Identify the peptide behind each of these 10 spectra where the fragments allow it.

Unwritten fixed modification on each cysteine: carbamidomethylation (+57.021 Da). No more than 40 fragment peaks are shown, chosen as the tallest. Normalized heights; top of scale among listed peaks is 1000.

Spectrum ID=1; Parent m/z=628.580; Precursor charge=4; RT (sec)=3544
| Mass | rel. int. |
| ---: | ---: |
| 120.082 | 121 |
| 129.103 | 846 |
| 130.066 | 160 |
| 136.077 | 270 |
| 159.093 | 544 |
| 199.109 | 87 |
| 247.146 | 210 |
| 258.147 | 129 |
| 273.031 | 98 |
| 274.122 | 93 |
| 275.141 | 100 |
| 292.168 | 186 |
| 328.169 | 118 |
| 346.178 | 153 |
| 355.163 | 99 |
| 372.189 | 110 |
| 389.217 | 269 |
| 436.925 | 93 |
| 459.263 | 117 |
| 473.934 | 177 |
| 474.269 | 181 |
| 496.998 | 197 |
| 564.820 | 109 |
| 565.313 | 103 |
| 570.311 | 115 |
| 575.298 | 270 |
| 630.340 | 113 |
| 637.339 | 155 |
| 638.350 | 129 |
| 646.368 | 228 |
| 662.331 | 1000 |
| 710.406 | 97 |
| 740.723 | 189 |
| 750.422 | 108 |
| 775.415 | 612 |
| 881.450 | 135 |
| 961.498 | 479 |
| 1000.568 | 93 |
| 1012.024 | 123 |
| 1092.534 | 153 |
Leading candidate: QKLVEGQEKLHQMWLSWNQK with an M+1 precursor
Certainty: about even
Other possibilities: QKLVEGQ(+0.98)EKLHQMWLSWNQK (less likely); Q(+0.98)KLVEGQEKLHQMWLSWNQK (less likely); QKLVEGQEKLHQ(+0.98)MWLSWNQK (less likely)
Interpreted peaks (best match):
120.082  b2-H2O 2+
129.103  y1-H2O
159.093  Imm-W
258.147  y2-NH3
274.122  internal SW
372.189  y3-NH3
389.217  y3
575.298  y4
638.350  b6-NH3
662.331  y5
775.415  y6
961.498  y7
1092.534  y8

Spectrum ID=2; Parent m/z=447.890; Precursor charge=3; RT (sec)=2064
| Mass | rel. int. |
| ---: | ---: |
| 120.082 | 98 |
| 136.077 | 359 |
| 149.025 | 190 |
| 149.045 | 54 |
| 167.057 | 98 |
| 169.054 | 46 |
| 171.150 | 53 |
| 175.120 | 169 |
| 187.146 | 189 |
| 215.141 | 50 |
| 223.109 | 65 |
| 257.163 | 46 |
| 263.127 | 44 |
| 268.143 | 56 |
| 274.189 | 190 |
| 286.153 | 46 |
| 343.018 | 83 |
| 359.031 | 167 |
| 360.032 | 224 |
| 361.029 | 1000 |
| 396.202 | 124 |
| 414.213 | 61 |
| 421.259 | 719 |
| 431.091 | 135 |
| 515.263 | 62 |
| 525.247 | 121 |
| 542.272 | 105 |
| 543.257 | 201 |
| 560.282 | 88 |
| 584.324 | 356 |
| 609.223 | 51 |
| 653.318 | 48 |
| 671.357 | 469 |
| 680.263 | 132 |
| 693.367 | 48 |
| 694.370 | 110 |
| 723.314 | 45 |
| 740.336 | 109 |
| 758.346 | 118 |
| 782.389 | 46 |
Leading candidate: Q(+0.98)RQEQSYFVR
Certainty: highly likely
Modifications: deamidation on Q1; Chemical formula: C58H88N18O19; Calculated monoisotopic mass: 1340.6473 Da
Interpreted peaks:
120.082  Imm-F
136.077  Imm-Y
175.120  y1
257.163  y2-NH3
263.127  b4-H2O 2+
268.143  b2-H2O
274.189  y2
286.153  b2
396.202  b3-H2O
414.213  b3
421.259  y3
515.263  a4
525.247  b4-H2O
542.272  internal RQEQ
543.257  b4
584.324  y4
671.357  y5
740.336  b6-H2O
758.346  b6
782.389  y6-NH3

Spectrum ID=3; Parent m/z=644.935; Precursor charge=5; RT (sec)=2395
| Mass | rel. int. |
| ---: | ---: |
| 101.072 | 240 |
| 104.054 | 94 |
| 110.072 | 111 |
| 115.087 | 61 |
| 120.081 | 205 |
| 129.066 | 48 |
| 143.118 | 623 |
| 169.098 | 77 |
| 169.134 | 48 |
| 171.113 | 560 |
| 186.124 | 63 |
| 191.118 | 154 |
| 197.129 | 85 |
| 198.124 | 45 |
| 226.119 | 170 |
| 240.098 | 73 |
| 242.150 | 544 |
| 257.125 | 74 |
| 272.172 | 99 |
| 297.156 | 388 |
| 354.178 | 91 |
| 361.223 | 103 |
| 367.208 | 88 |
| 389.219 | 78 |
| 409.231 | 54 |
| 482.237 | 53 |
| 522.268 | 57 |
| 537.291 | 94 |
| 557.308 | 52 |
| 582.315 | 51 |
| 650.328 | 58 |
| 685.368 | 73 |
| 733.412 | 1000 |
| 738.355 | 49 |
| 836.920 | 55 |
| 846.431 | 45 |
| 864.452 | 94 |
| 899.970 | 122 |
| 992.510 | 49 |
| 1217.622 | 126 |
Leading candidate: GLAFPAQPQQQQQPPHHLPQQMPVQHPR
Certainty: highly likely
Modifications: none; Chemical formula: C143H218N46O38S; Calculated monoisotopic mass: 3219.6261 Da
Interpreted peaks:
101.072  Imm-Q
104.054  Imm-M
110.072  Imm-H
120.081  Imm-F
143.118  a2
169.098  internal PA
169.134  internal PV-CO
171.113  b2
197.129  internal PV
198.124  internal QP-CO
226.119  internal QP
242.150  b3
257.125  internal QQ
272.172  y2
297.156  internal PAQ
354.178  internal QPQ
361.223  a4
367.208  y6 2+
389.219  b4
409.231  y3
482.237  internal QPQQ
522.268  internal PAQPQ
537.291  y4
557.308  b6
582.315  internal PPHHL
650.328  internal PAQPQQ
685.368  b7
733.412  y6
738.355  internal PQQQQQ
864.452  y7
899.970  y15 2+
992.510  y8
1217.622  y10

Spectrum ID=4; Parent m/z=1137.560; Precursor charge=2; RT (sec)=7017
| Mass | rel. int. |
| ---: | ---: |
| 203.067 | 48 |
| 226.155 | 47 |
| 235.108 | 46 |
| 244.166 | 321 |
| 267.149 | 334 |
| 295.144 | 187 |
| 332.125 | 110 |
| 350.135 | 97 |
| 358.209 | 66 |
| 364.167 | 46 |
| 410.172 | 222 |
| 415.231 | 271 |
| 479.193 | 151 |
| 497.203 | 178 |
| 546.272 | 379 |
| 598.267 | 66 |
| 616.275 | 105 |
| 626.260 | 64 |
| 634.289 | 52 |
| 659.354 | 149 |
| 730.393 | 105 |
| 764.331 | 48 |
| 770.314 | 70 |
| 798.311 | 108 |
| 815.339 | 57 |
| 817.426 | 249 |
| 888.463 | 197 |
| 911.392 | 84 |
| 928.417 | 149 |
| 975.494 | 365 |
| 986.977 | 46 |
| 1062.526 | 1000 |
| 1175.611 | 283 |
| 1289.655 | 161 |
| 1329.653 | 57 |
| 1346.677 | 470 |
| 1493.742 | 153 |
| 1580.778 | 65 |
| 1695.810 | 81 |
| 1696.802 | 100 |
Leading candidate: QRFFDSFGNLSSASAIMGNPK
Certainty: highly likely
Modifications: none; Chemical formula: C100H152N28O31S; Calculated monoisotopic mass: 2273.0899 Da
Interpreted peaks:
203.067  internal DS
226.155  y2-H2O
235.108  internal SF
244.166  y2
267.149  internal FF-CO
295.144  internal FF
332.125  internal FDS-H2O
350.135  internal FDS
358.209  y3
410.172  internal FFD
415.231  y4
497.203  internal FFDS
546.272  y5
659.354  y6
730.393  y7
764.331  b6-NH3
817.426  y8
888.463  y9
975.494  y10
1062.526  y11
1175.611  y12
1289.655  y13
1329.653  y14-NH3
1346.677  y14
1493.742  y15
1580.778  y16
1695.810  y17
1696.802  y17 isotope

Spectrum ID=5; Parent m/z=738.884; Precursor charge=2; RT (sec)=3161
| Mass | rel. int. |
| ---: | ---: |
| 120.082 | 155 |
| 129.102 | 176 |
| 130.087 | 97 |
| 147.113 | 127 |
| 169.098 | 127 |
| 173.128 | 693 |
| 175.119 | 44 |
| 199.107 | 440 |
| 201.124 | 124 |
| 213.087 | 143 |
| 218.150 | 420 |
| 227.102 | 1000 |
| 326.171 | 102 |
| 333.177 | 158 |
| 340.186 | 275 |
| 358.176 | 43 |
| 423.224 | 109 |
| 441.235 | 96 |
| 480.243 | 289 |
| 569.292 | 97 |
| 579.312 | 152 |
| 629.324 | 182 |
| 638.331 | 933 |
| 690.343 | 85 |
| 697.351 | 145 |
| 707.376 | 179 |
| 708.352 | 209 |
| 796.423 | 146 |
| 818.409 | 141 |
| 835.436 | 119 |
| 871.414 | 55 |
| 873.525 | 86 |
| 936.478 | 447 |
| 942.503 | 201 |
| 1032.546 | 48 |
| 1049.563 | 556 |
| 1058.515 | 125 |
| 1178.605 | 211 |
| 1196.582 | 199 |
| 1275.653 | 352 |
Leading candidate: TVPELTQQVFDAK with an M+1 precursor
Certainty: highly likely
Modifications: none; Chemical formula: C66H106N16O22; Calculated monoisotopic mass: 1474.7668 Da
Interpreted peaks:
120.082  Imm-F
129.102  y1-H2O
130.087  y1-NH3
147.113  y1
173.128  a2
199.107  internal PE-CO
201.124  b2
218.150  y2
227.102  internal PE
326.171  internal VPE
333.177  y3
340.186  internal PEL
441.235  internal PELT
480.243  y4
569.292  internal PELTQ
579.312  y5
629.324  y11-H2O 2+
638.331  y11 2+
690.343  y6-NH3
697.351  internal PELTQQ
707.376  y6
818.409  y7-NH3
835.436  y7
936.478  y8
1032.546  y9-NH3
1049.563  y9
1178.605  y10
1275.653  y11

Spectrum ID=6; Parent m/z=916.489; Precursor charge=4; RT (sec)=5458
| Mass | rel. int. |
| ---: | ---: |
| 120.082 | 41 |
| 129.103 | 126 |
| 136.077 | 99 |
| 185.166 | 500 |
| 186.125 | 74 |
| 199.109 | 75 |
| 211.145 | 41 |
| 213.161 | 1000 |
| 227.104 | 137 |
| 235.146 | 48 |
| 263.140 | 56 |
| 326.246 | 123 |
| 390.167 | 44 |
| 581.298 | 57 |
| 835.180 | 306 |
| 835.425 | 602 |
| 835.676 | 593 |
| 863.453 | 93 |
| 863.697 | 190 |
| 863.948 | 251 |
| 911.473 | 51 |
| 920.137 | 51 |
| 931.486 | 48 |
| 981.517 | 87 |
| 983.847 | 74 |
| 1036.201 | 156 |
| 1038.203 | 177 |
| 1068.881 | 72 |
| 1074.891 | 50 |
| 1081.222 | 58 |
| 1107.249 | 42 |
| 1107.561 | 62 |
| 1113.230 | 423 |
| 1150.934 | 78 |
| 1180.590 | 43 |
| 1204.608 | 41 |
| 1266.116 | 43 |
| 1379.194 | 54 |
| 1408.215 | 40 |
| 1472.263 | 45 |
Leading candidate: VLLPEYGGTKVVLDDKDYFLFRDGDILGKYVD
Certainty: about even
Interpreted peaks:
120.082  Imm-F
136.077  Imm-Y
185.166  a2
213.161  b2
326.246  b3
390.167  internal PEY
581.298  y5
835.180  y29 4+
835.425  y29 4+ isotope
835.676  y29 4+ 2nd isotope
863.453  y30 4+
863.697  y30 4+ isotope
863.948  y30 4+ 2nd isotope
1113.230  y29 3+
1150.934  y30 3+

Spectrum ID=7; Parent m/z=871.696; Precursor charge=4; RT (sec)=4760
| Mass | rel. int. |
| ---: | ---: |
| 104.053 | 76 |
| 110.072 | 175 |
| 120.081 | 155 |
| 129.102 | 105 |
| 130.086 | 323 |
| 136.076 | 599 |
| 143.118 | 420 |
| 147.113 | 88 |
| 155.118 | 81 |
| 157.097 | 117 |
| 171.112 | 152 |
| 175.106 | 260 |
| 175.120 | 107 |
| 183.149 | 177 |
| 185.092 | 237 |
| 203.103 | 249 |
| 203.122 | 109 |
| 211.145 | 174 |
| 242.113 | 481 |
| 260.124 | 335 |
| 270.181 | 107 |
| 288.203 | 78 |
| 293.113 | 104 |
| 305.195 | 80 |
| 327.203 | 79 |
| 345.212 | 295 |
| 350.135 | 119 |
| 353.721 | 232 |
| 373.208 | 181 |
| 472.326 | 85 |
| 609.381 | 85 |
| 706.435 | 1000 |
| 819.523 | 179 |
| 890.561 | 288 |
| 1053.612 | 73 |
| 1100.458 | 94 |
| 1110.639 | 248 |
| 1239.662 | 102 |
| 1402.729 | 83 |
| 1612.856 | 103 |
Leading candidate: SGRTTGIVMDSGDGVTHTVPIYEGYALPHAILR
Certainty: highly likely
Modifications: none; Chemical formula: C153H243N43O48S; Calculated monoisotopic mass: 3482.7616 Da
Interpreted peaks:
104.053  Imm-M
110.072  Imm-H
129.102  internal GV-CO
136.076  Imm-Y
143.118  internal GI-CO
157.097  internal GV
171.112  internal GI
175.106  internal TT-CO
175.120  y1
183.149  internal PI-CO
185.092  internal TT-H2O
203.103  internal TT
211.145  internal PI
242.113  internal TTG-H2O
260.124  internal TTG
270.181  internal GIV
288.203  y2
293.113  internal YE
305.195  y5 2+
345.212  y6-NH3 2+
350.135  internal YEG
353.721  y6 2+
373.208  internal TTGI
472.326  y4
609.381  y5
706.435  y6
819.523  y7
890.561  y8
1053.612  y9
1110.639  y10
1239.662  y11
1402.729  y12
1612.856  y14

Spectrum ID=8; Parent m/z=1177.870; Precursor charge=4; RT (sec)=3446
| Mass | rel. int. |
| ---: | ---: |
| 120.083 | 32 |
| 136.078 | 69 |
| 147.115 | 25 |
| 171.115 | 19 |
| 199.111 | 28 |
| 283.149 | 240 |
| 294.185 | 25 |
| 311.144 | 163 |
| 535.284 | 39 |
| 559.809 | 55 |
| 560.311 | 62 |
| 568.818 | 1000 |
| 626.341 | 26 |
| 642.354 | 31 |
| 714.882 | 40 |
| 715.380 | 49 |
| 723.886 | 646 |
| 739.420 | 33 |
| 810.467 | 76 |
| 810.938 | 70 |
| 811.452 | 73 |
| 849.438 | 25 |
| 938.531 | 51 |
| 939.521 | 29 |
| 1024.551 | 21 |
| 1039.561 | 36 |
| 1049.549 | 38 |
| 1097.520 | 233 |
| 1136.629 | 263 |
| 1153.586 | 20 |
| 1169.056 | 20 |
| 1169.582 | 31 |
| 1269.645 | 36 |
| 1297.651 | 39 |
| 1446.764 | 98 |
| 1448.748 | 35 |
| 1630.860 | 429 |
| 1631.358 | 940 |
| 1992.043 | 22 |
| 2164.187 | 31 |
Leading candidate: MVDCLVRIPREQGFFSFWRGNLANVIRYFPTQALNFAFK
Certainty: about even
Interpreted peaks:
120.083  Imm-F
136.078  Imm-Y
147.115  y1
171.115  internal PT-CO
199.111  internal PT
283.149  internal YF-CO
294.185  y2
311.144  internal YF
559.809  y10-H2O 2+
560.311  y10-NH3 2+
568.818  y10 2+
626.341  y5
642.354  y11 2+
714.882  y12-H2O 2+
715.380  y12-NH3 2+
723.886  y12 2+
739.420  y6
810.467  y7
938.531  y8
1039.561  y9
1136.629  y10
1446.764  y12
1448.748  b36 3+

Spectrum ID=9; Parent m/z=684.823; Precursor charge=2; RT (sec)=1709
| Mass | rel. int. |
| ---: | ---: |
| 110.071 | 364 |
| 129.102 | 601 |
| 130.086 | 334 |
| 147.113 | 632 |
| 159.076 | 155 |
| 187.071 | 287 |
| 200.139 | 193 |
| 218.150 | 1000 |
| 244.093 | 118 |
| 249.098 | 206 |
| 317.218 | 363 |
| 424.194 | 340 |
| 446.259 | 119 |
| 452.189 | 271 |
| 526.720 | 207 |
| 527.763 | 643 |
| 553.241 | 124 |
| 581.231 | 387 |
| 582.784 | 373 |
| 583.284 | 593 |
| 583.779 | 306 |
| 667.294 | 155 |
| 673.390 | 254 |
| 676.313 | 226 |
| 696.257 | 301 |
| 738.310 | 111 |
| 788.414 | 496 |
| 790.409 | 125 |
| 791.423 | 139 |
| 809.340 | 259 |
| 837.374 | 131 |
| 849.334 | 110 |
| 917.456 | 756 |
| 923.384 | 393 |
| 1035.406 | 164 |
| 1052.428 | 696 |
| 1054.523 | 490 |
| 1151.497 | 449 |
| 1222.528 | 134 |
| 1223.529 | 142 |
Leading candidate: GEQHEDLNEVAK
Certainty: almost certain
Modifications: none; Chemical formula: C56H89N17O23; Calculated monoisotopic mass: 1367.6317 Da
Interpreted peaks:
110.071  Imm-H
129.102  y1-H2O
130.086  y1-NH3
147.113  y1
159.076  a2
187.071  b2
200.139  y2-H2O
218.150  y2
244.093  internal NE
317.218  y3
424.194  a4
446.259  y4
452.189  b4
526.720  b9 2+
527.763  y9 2+
581.231  b5
582.784  y10-H2O 2+
673.390  y6
676.313  p-NH3 2+
696.257  b6
788.414  y7
809.340  b7
917.456  y8
923.384  b8
1035.406  b9-NH3
1052.428  b9
1054.523  y9
1151.497  b10
1222.528  b11
1223.529  b11 isotope

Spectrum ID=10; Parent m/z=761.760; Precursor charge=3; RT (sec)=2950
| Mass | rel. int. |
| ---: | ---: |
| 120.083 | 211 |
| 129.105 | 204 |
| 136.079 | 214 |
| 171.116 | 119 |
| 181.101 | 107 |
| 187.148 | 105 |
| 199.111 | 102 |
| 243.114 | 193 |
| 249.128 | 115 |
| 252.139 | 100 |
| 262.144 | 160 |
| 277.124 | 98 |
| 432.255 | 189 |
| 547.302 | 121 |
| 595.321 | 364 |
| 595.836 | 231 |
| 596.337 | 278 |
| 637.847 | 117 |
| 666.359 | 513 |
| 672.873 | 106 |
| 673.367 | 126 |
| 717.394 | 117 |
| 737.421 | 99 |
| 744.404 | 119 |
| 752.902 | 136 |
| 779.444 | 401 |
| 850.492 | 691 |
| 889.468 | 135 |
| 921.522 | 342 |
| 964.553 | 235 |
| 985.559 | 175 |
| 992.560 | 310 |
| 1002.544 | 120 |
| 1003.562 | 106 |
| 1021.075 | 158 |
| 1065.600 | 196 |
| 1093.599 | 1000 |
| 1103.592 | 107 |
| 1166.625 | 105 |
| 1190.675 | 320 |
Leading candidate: (+42.01)-LNVLRVINEPTAAALAYGLDK
Certainty: highly likely
Modifications: acetylation on the N-terminus; Chemical formula: C103H171N27O31; Calculated monoisotopic mass: 2282.2634 Da
Interpreted peaks:
129.105  y1-H2O
136.079  Imm-Y
171.116  internal GL
181.101  internal PT-H2O
199.111  internal PT
252.139  b2-H2O
262.144  y2
432.255  y4
547.302  y11 2+
595.321  y5
595.836  y12 2+
596.337  y12 2+ isotope
666.359  y6
779.444  y7
850.492  y8
921.522  y9
992.560  y10
1093.599  y11
1190.675  y12

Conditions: Sampled organism(s): Homo sapiens. The fragments were produced by HCD.